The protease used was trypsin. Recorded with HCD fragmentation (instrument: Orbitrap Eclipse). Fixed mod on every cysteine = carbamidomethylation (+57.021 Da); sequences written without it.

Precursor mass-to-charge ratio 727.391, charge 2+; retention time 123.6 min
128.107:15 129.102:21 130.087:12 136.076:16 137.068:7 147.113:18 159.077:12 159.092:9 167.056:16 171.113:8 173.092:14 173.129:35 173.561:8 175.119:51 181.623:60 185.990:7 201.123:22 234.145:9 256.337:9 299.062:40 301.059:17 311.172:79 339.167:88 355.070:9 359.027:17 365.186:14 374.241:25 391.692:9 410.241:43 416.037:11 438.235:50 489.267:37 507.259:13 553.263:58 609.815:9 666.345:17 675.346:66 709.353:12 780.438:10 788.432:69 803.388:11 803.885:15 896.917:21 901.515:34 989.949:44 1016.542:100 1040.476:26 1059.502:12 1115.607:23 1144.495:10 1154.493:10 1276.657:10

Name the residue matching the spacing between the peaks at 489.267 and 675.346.
Subtraction gives 186.079, which matches the residue mass of tryptophan (W) (186.079).

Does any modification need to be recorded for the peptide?
Yes, report cyclisation to pyroglutamate on the N-terminus.

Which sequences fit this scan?
[Gln->pyro-Glu]-QGGLVDLLWDGGLK
Estimated confidence: 0.99
Other candidates: nothing close

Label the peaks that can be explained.
147.113,y(1)
374.241,y(4)
489.267,y(5)
675.346,y(6)
788.432,y(7)
901.515,y(8)
1016.542,y(9)
1115.607,y(10)
339.167,b(4)
438.235,b(5)
553.263,b(6)
666.345,b(7)
129.102,y(1)-H2O
130.087,y(1)-NH3
311.172,a(4)
410.241,a(5)
171.113,int. GL
159.092,imm. W

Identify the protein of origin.
Glycerol-3-phosphate acyltransferase 4 (Gpat4, G3HHI4), residues 413 to 426.

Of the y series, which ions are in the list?
y1, y4, y5, y6, y7, y8, y9 and y10.

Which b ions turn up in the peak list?
b4, b5, b6 and b7.

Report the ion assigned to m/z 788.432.
The annotation at m/z 788.432 is y(7), which stands for the last 7 residues (LWDGGLK), charge 1+.